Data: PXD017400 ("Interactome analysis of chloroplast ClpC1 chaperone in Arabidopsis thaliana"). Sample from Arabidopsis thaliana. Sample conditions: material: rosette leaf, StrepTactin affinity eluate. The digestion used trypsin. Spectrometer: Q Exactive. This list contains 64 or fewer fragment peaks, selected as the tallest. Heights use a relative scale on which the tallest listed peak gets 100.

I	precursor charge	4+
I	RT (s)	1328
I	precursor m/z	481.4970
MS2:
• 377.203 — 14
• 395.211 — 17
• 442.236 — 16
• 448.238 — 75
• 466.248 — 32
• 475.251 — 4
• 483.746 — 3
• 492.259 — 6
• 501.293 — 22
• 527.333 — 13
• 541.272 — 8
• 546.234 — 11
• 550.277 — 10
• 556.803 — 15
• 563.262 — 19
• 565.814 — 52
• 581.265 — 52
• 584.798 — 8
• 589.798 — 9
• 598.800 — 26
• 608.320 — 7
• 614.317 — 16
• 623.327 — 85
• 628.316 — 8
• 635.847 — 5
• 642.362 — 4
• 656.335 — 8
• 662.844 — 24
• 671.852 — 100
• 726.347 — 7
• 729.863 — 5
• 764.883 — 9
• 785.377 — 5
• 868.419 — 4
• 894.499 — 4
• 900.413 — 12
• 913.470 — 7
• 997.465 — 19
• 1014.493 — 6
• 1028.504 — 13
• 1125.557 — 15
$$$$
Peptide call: GHSLADPDELRDAAEKAK
How sure: 90%
Modifications: none | Molecular formula: C80H131N25O30 | Monoisotopic mass: 1921.9494 Da | Precursor mass error: +4.9 ppm | Cleavages seen: 6 of 17 | Observed mass: 1921.959 Da
Fragment assignments:
m/z 395.21: b4
m/z 448.24: y12^3
m/z 466.25: b5
m/z 501.29: y9^2
m/z 556.80: y10-H2O^2
m/z 563.26: b6-H2O
m/z 565.81: y10^2
m/z 581.27: b6
m/z 614.32: y11-H2O^2
m/z 623.33: y11^2
m/z 662.84: y12-H2O^2
m/z 671.85: y12^2
m/z 726.35: int. PDELRD
m/z 764.88: y14^2